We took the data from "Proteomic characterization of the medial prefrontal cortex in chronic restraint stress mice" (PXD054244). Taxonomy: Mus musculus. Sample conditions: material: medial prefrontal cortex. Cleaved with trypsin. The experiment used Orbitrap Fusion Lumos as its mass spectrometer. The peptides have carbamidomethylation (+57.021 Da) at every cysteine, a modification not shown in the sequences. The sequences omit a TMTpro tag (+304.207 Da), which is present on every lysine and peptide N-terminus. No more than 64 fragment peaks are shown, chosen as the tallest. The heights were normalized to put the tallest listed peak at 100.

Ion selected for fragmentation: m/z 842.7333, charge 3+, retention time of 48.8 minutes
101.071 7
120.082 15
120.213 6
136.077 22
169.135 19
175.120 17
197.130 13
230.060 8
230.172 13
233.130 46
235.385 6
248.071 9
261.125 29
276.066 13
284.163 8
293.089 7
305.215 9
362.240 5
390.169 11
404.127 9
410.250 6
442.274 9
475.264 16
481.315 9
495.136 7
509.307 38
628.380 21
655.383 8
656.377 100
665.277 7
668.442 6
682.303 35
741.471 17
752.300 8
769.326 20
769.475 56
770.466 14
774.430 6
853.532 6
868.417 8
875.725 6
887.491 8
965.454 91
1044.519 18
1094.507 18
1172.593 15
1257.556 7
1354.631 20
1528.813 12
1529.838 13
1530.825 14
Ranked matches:
- GFFICDQPYEPVSPYSCR (prob. 0.99)
Molecular formula: C108[13C]7H165N25[15N]2O33S2
Mass error: +4.0 ppm
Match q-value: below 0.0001
Fragment annotation: 101.071 = Imm-Q | 120.082 = Imm-F | 136.077 = Imm-Y | 169.135 = internal PV-28 | 175.120 = y1 | 197.130 = internal PV | 230.060 = internal SC-18 | 233.130 = internal PY-28 | 248.071 = internal SC | 261.125 = internal PY | 276.066 = internal CD | 284.163 = internal PVS | 305.215 = cleaved tag | 362.240 = b1 | 390.169 = internal PYE | 404.127 = internal CDQ | 481.315 = a2 | 509.307 = b2 | 628.380 = a3 | 656.377 = b3 | 665.277 = y5-17 | 682.303 = y5 | 741.471 = a4 | 752.300 = y6-17 | 769.326 = y6 | 769.475 = b4 | 868.417 = y7 | 965.454 = y8 | 1044.519 = b6 | 1094.507 = y9 | 1172.593 = b7 | 1257.556 = y10 | 1354.631 = y11